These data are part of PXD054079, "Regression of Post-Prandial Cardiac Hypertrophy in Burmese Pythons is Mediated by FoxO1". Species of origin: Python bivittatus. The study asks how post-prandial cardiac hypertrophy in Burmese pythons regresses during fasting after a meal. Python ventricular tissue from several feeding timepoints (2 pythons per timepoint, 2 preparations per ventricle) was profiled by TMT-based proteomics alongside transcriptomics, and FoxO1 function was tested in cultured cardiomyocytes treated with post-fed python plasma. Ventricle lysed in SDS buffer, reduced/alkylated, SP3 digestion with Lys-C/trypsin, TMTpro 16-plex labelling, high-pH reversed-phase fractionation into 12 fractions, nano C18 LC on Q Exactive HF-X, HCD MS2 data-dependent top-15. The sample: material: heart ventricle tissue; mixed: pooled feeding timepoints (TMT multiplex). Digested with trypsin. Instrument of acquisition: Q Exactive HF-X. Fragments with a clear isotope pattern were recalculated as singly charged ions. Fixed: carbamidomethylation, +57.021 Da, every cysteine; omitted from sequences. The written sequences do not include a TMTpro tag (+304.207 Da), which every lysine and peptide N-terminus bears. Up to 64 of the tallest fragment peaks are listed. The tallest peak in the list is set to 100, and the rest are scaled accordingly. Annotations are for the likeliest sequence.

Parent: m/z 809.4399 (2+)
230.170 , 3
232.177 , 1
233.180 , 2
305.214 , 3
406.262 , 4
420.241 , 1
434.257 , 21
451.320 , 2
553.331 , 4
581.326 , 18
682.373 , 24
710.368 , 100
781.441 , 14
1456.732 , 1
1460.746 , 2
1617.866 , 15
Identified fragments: 305.214 [cleaved tag], 420.241 [b1], 451.320 [y1], 1617.866 [parent]
Likeliest peptide: DINAYNGDK
Est. probability: 90%
Modifications: only the fixed ones
Monoisotopic mass: 1616.8655 Da
Intensity explained: 10%
Bonds covered: 2 of 8
Taxon: Python bivittatus